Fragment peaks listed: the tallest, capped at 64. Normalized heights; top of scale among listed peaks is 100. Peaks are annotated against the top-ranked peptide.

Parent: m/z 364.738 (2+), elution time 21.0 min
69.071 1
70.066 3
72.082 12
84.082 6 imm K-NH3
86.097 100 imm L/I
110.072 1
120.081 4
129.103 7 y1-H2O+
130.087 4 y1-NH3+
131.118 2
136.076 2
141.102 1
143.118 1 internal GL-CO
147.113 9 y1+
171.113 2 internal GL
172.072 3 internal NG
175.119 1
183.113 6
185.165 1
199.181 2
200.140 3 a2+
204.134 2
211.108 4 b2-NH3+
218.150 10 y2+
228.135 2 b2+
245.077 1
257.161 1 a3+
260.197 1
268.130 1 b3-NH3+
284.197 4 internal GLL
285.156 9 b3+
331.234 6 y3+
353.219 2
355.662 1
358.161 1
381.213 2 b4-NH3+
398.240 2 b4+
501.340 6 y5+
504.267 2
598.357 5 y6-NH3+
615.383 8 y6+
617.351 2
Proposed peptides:
  LNGLLAK	99%
Modified residues: none | Elemental formula: C33H61N9O9 | Monoisotopic mass: 727.4592 Da | Backbone bonds with an ion: 6 of 6

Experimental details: Proteins were proteolysed with trypsin. Fragmentation mode: HCD.